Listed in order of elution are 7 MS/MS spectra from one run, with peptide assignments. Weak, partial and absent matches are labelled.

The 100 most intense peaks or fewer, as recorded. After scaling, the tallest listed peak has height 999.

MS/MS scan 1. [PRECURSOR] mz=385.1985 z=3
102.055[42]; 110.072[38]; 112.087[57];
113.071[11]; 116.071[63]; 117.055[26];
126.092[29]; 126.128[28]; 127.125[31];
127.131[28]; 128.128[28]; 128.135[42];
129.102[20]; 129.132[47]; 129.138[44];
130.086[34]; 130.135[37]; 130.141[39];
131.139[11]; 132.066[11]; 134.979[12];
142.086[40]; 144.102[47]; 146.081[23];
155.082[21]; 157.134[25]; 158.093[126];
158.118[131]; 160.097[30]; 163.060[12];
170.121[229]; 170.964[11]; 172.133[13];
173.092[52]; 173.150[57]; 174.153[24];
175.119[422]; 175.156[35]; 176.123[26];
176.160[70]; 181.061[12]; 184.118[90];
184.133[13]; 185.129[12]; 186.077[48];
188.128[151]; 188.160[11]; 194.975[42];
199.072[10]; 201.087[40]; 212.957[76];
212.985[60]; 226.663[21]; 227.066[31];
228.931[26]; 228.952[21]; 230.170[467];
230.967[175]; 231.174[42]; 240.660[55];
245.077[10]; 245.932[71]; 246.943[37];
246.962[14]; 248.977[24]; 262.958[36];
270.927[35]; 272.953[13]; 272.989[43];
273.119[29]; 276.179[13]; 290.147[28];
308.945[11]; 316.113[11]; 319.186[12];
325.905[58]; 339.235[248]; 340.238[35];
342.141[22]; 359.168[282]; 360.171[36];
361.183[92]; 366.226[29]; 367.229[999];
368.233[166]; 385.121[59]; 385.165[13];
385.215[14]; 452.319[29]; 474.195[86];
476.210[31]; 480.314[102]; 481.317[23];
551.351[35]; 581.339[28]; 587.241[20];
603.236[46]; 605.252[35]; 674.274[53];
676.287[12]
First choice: (+229.16)-HIAEDS(-18.01)DR [fairly confident, 85%]
Peak labels:
367.229	b1
230.170	whole tag
175.119	y1
359.168	y3
339.235	a1
368.233	b1 M+1
158.093	y1-NH3
480.314	b2
184.118	b1^2
474.195	y4
112.087	immonium R-NH3
240.660	b2^2
674.274	y6
173.092	AE-CO internal
129.132	tag reporter
603.236	y5
129.138	tag reporter
231.174	whole tag M+1
102.055	immonium E
128.135	tag reporter
201.087	AE internal
130.141	tag reporter
110.072	immonium H
130.135	tag reporter
360.171	y3 M+1
340.238	a1 M+1
551.351	b3
127.125	tag reporter
227.066	ED-H2O internal
273.119	y2-NH3
452.319	a2
126.128	tag reporter
127.131	tag reporter
128.128	tag reporter
290.147	y2
176.123	y1 M+1
157.134	IA-CO internal
481.317	b2 M+1
342.141	y3-NH3
276.179	b3^2
185.129	IA internal
316.113	AED internal
131.139	tag reporter
245.077	ED internal

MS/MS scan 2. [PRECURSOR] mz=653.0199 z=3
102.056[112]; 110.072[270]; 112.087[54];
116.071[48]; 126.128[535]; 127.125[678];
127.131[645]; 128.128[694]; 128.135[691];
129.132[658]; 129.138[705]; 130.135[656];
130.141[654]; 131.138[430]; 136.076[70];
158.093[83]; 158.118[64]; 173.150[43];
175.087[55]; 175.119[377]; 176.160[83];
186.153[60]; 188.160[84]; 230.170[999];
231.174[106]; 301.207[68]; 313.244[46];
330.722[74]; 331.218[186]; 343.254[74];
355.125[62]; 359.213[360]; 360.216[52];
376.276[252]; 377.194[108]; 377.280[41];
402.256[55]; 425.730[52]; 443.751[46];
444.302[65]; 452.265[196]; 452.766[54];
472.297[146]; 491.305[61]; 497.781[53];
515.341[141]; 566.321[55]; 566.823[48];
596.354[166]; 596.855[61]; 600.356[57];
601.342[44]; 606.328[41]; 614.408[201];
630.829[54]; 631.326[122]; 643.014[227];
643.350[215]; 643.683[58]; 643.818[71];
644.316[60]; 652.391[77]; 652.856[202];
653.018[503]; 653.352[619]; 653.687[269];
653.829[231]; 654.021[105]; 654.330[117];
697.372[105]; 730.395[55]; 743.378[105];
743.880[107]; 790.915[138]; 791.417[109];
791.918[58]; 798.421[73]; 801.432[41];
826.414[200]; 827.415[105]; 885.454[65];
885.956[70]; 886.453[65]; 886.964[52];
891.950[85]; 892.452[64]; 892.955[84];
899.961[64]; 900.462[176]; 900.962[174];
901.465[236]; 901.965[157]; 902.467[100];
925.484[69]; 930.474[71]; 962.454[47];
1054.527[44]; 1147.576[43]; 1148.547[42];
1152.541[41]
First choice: (+229.16)-ELENE(-18.01)VENEQK(+229.16)R [leaning, 65%]; (+229.16)-ELE(-18.01)NEVENEQK(+229.16)R [doubtful, 15%]
Peak labels, assuming the first:
230.170	whole tag
129.138	tag reporter
128.128	tag reporter
128.135	tag reporter
127.125	tag reporter
129.132	tag reporter
130.135	tag reporter
130.141	tag reporter
127.131	tag reporter
653.352	precursor^3 M+1
126.128	tag reporter
653.018	precursor^3
131.138	tag reporter
175.119	y1
359.213	b1
653.687	precursor^3 M+2
826.414	b5
452.265	y5^2
331.218	a1
472.297	b2
790.915	y11-H2O^2
102.056	immonium E
791.417	y11-H2O^2 M+1
743.880	y10^2 M+1
231.174	whole tag M+1
654.021	precursor^3 M+3
743.378	y10^2
827.415	b5 M+1
697.372	b4-H2O
158.093	y1-NH3
330.722	y3^2
798.421	a5
925.484	b6
444.302	a2
355.125	ENE(-18.01) internal
791.918	y11-H2O^2 M+2
566.321	y7^2
112.087	immonium R-NH3
452.766	y5^2 M+1
360.216	b1 M+1
566.823	y7^2 M+1
443.751	y5-NH3^2
601.342	b3
1054.527	b7

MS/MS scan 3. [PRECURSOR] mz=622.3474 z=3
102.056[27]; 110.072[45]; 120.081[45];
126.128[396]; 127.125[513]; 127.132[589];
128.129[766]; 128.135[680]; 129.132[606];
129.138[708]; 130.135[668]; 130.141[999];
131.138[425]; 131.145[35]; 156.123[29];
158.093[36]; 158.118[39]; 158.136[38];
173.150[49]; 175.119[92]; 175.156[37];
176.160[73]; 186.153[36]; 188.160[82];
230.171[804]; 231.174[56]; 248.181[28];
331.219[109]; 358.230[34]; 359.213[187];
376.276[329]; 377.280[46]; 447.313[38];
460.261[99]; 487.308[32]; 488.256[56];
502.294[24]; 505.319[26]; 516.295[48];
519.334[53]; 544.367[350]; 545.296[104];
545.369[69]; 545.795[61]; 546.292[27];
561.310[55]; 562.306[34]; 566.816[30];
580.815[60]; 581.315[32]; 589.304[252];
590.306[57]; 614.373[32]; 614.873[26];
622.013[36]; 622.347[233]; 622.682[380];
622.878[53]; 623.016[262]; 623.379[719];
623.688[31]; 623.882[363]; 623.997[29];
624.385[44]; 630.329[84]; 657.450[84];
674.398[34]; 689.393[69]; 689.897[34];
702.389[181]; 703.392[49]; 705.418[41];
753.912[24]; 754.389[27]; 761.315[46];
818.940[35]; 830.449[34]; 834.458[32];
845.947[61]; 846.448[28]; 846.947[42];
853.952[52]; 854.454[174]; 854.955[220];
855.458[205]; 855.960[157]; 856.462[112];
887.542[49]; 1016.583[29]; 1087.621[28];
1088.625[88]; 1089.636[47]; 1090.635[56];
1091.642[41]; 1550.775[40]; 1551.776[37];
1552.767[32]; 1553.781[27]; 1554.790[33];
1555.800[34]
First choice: (+229.16)-EEGK(+229.16)EEWE(+14.02)K(+229.16) [tentative, 55%]; (+229.16)-EEGK(+229.16)EE(+14.02)WEK(+229.16) [doubtful, 25%]
Peak labels, assuming the first:
130.141	tag reporter
230.171	whole tag
128.129	tag reporter
129.138	tag reporter
128.135	tag reporter
130.135	tag reporter
129.132	tag reporter
127.132	tag reporter
127.125	tag reporter
131.138	tag reporter
126.128	tag reporter
622.682	precursor^3 M+1
376.276	y1
623.016	precursor^3 M+2
622.347	precursor^3
359.213	b1
331.219	a1
460.261	a2
689.393	y7^2
580.815	b6^2
231.174	whole tag M+1
488.256	b2
519.334	y2
516.295	b5^2
377.280	y1 M+1
705.418	y3
131.145	tag reporter
689.897	y7^2 M+1
581.315	b6^2 M+1
834.458	y4
102.056	immonium E
753.912	y8^2

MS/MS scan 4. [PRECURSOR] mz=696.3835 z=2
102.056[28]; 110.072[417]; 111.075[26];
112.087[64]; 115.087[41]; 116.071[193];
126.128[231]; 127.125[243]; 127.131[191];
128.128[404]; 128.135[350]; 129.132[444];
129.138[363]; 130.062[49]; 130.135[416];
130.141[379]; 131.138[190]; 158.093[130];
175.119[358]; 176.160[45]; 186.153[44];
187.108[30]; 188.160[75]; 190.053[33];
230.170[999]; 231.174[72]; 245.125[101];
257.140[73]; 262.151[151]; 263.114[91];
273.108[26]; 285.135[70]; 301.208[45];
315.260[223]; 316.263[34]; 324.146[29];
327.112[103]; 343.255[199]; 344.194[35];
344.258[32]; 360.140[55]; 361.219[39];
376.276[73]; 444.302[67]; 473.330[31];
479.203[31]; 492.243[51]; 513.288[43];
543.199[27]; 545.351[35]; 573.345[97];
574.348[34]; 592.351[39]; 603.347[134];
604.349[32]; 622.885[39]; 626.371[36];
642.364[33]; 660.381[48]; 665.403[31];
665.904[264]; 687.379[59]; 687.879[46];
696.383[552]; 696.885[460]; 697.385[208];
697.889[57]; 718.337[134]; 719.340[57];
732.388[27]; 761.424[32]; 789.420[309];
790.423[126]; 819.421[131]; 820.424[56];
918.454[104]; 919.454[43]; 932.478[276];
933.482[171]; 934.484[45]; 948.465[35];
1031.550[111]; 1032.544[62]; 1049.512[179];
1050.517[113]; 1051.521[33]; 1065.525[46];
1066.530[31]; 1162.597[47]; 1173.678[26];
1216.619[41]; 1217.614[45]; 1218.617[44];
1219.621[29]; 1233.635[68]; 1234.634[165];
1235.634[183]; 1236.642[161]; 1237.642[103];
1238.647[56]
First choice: (+229.16)-ITESEE(+14.02)VVSR [fairly confident, 90%]
Peak labels:
230.170	whole tag
696.383	precursor^2
696.885	precursor^2 M+1
129.132	tag reporter
130.135	tag reporter
128.128	tag reporter
130.141	tag reporter
129.138	tag reporter
175.119	y1
128.135	tag reporter
789.420	b5
932.478	b6
127.125	tag reporter
126.128	tag reporter
315.260	a1
697.385	precursor^2 M+2
343.255	b1
127.131	tag reporter
131.138	tag reporter
1049.512	y9
933.482	b6 M+1
262.151	y2
603.347	y5
819.421	y7
158.093	y1-NH3
790.423	b5 M+1
1050.517	y9 M+1
1031.550	b7
245.125	y2-NH3
573.345	b3
231.174	whole tag M+1
444.302	b2
112.087	immonium R-NH3
687.379	precursor-H2O^2
697.889	precursor^2 M+3
820.424	y7 M+1
360.140	SEE(+14.02) internal
660.381	b4
687.879	precursor-H2O^2 M+1
934.484	b6 M+2
361.219	y3
545.351	a3
344.194	y3-NH3
948.465	y8
574.348	b3 M+1
316.263	a1 M+1
1051.521	y9 M+2
642.364	b4-H2O
761.424	a5
344.258	b1 M+1
604.349	y5 M+1
102.056	immonium E
732.388	y6

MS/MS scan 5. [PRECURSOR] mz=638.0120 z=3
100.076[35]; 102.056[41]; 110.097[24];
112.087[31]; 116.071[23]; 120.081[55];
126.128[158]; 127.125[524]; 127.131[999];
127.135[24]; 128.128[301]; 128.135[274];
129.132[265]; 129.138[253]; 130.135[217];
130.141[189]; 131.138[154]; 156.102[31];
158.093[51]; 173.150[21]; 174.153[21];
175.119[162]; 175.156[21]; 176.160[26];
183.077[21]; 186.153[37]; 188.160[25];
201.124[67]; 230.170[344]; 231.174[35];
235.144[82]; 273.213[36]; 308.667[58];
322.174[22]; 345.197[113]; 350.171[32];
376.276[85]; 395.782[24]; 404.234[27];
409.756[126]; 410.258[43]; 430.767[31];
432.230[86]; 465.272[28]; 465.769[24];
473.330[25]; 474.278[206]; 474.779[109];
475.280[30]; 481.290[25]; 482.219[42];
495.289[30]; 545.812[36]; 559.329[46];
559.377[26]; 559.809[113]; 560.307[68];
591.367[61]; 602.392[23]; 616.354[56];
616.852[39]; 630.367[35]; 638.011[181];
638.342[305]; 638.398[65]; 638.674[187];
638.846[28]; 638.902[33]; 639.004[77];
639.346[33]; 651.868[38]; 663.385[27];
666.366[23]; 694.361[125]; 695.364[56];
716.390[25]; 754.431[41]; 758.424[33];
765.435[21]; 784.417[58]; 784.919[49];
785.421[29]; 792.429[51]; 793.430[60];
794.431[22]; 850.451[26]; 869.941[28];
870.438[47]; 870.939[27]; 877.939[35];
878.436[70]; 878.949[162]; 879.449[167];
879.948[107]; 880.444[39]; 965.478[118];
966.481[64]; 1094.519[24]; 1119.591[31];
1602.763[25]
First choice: (+229.16)-DSYVRDEAQSK(+229.16)R [leaning, 75%]
Peak labels:
127.131	tag reporter
127.125	tag reporter
230.170	whole tag
638.342	precursor^3 M+1
128.128	tag reporter
128.135	tag reporter
129.132	tag reporter
129.138	tag reporter
130.135	tag reporter
474.278	y6^2
130.141	tag reporter
638.674	precursor^3 M+2
638.011	precursor^3
175.119	y1
126.128	tag reporter
131.138	tag reporter
409.756	y5^2
694.361	b4
965.478	b6
345.197	b1
474.779	y6^2 M+1
432.230	b2
639.004	precursor^3 M+3
966.481	b6 M+1
784.417	y11^2
695.364	b4 M+1
158.093	y1-NH3
784.919	y11^2 M+1
410.258	y5^2 M+1
102.056	immonium E
231.174	whole tag M+1
350.171	SYV internal
112.087	immonium R-NH3
475.280	y6^2 M+2
785.421	y11^2 M+2
465.272	y6-H2O^2
404.234	a2
850.451	b5
1094.519	b7
465.769	y6-H2O^2 M+1
127.135	tag reporter
602.392	y3-NH3
666.366	a4

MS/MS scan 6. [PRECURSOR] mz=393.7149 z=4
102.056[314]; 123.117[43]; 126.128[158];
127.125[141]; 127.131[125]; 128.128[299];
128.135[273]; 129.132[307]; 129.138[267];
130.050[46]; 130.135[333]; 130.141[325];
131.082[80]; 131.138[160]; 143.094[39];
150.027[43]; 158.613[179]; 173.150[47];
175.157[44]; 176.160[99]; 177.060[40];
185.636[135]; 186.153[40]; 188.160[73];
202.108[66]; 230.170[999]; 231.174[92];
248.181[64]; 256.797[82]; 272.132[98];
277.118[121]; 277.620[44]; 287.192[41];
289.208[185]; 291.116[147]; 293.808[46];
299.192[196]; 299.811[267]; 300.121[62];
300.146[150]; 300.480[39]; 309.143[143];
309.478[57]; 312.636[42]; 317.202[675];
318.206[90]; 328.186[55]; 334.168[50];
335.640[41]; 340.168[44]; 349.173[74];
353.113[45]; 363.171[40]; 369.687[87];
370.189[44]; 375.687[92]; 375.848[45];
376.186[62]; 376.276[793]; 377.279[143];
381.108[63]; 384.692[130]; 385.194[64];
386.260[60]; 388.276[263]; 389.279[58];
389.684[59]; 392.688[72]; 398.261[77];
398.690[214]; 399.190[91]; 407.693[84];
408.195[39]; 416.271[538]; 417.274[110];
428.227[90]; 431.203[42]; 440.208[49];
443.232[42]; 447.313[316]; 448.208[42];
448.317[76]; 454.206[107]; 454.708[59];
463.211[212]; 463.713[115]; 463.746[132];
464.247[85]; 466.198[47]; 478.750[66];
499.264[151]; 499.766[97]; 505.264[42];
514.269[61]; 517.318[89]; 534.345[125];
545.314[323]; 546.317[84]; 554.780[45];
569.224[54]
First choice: (+229.16)-SVEAAAELSAK(+229.16) with a calcium ion in place of two protons (+37.947 Da) (unlocalised) [fairly confident, 90%]
Peak labels:
230.170	whole tag
376.276	y1
317.202	b1
416.271	b2
130.135	tag reporter
130.141	tag reporter
545.314	b3
447.313	y2
102.056	immonium E
129.132	tag reporter
128.128	tag reporter
128.135	tag reporter
129.138	tag reporter
388.276	a2
289.208	a1
131.138	tag reporter
126.128	tag reporter
377.279	y1 M+1
127.125	tag reporter
127.131	tag reporter
534.345	y3
417.274	b2 M+1
231.174	whole tag M+1
318.206	b1 M+1
517.318	a3
546.317	b3 M+1
398.261	b2-H2O
448.317	y2 M+1
478.750	y7^2
381.108	AAAE(+37.95) internal
514.269	y8^2
389.279	a2 M+1
505.264	y8-H2O^2
443.232	y6^2

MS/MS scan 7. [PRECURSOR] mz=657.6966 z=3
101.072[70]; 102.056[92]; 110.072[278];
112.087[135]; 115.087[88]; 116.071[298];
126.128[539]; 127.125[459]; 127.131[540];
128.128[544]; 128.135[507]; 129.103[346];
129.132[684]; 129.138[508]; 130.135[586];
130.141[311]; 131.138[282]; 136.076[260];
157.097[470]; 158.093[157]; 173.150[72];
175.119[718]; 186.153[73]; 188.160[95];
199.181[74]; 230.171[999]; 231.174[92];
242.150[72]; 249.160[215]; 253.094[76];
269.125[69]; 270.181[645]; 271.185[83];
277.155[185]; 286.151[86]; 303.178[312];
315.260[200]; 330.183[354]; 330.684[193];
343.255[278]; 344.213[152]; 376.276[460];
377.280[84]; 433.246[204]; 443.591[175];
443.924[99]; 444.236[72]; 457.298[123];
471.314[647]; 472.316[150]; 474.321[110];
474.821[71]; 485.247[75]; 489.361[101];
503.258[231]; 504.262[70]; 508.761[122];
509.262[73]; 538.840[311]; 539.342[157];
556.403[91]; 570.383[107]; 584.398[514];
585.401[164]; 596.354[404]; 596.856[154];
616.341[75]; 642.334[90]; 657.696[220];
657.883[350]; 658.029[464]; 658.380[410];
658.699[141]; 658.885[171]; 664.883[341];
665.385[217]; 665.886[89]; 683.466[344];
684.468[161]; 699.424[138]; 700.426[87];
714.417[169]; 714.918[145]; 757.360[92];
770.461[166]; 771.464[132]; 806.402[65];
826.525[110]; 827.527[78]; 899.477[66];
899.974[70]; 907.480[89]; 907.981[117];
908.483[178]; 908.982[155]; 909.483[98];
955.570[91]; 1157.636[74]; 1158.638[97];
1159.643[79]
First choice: (+229.16)-IQLVE(+14.02)EELDRAQER [leaning, 80%]; (+229.16)-IQLVEE(+14.02)ELDRAQER [doubtful, 5%]
Peak labels, assuming the first:
230.171	whole tag
175.119	y1
129.132	tag reporter
471.314	b2
130.135	tag reporter
128.128	tag reporter
127.131	tag reporter
126.128	tag reporter
584.398	b3
129.138	tag reporter
128.135	tag reporter
658.029	precursor^3 M+1
127.125	tag reporter
330.183	y5^2
683.466	b4
130.141	tag reporter
131.138	tag reporter
343.255	b1
503.258	y4
657.696	precursor^3
315.260	a1
330.684	y5^2 M+1
585.401	b3 M+1
684.468	b4 M+1
158.093	y1-NH3
472.316	b2 M+1
112.087	immonium R-NH3
508.761	y8^2
826.525	b5
757.360	y6-NH3
102.056	immonium E
231.174	whole tag M+1
556.403	a3
955.570	b6
642.334	y5-NH3
286.151	y2-H2O
827.527	b5 M+1
485.247	y4-H2O
509.262	y8^2 M+1
444.236	y7^2
504.262	y4 M+1
101.072	immonium Q
806.402	y13-NH3^2

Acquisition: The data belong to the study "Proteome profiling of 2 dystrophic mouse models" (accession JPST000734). The sample is from Mus musculus. Conditions of this sample: strain: C57BL/6 background; material: tibialis anterior muscle; health: mixed: healthy and Duchenne muscular dystrophy models; time: 16 weeks of age; multiplexed genotypes: wild type, mdx, mdx52 (3 mice each); fraction: IEF fraction 49. Protease for the digest: trypsin. Setup: Q Exactive, HCD.